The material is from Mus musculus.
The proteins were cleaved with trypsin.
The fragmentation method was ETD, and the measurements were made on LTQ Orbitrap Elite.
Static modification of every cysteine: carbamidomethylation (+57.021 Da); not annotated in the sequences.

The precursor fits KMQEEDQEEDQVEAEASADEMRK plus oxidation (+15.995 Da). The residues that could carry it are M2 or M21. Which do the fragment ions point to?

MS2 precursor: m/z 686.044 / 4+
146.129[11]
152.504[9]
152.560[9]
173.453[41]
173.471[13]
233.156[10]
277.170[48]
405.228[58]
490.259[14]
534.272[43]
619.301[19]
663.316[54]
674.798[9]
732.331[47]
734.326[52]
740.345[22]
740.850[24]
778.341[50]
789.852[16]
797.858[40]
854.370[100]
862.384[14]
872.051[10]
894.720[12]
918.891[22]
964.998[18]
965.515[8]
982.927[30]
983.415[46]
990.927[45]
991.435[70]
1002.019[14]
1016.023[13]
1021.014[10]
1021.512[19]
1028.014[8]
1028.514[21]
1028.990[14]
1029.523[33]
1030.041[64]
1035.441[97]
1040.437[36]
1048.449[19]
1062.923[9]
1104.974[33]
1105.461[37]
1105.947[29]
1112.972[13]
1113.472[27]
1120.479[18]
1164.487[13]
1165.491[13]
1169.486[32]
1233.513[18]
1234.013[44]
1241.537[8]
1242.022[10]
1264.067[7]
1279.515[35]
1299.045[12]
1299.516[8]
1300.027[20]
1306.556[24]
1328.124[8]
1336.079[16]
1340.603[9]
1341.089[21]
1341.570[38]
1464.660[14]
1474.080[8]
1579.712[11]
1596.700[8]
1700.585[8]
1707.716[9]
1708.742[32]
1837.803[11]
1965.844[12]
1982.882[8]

c3 at 405.228, z15 2+ at 854.370 and c8 at 1035.441: consistent with M21, not with M2. The modification is assigned to M21: KMQEEDQEEDQVEAEASADEM(ox)RK.

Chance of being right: 0.99
Peak annotations:
146.13,c1
277.17,c2
405.23,c3
534.27,c4
663.32,c5
732.33,z13 2+
778.34,c6
789.85,z14 2+
854.37,z15 2+
918.89,z16 2+
982.93,z17 2+
1035.44,c8
1040.44,z18 2+
1164.49,c9
1165.49,c9 M+1
1169.49,z20 2+
1233.51,z21 2+
1234.01,z21 2+ M+1
1279.52,c10
1299.05,z22 2+
1306.56,c22 2+
1464.66,z13+H
1707.72,z15
1708.74,z15+H
1965.84,z17+H